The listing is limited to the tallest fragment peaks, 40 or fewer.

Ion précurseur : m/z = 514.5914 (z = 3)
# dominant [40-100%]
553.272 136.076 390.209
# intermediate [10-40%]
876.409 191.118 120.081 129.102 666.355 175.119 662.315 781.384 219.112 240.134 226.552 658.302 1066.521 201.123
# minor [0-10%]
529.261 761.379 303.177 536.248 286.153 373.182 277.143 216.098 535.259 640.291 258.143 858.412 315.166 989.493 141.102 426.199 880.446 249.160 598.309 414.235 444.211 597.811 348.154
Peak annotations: 175.119 [y(1) +R], 303.177 [y(2) +Q], 390.209 [y(3) +S], 553.272 [y(4) +Y], 277.143 [y(4)^2], 666.355 [y(5) +I], 781.384 [y(6) +D], 880.446 [y(7) +V], 1066.521 [y(9) +GE], 597.811 [y(10)^2 +K], 219.112 [b(2) +AF], 348.154 [b(3) +E], 662.315 [b(6) +KGE], 761.379 [b(7) +V], 876.409 [b(8) +D], 989.493 [b(9) +I], 286.153 [y(2)-NH3], 373.182 [y(3)-NH3], 535.259 [y(4)-H2O], 536.248 [y(4)-NH3], 191.118 [a(2)], 216.098 [int. SQ], 240.134 [int. EK-H2O], 258.143 [int. EK], 315.166 [int. EKG], 414.235 [int. KGEV], 444.211 [int. EKGE], 120.081 [immonium F], 136.076 [immonium Y], 598.309 [y(10)^2 M+1]
Candidates:
* AFEKGEVDIYSQR 0.99
PTMs: none; Molecular formula: C68H104N18O23; Calculated mass: 1540.7522 Da; Matched intensity: 86%; Bond coverage: 10 of 12; Species: Fervidobacterium changbaicum; Peptide ends: one end was not made by the enzyme; Order taken from the database: A1-F2, G5-E6

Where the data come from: Organism: Fervidobacterium changbaicum. Sample details: strain: CBS-1; genome: CP026721. Digestion enzyme: trypsin. The mass spectrometer was Orbitrap Exploris 480.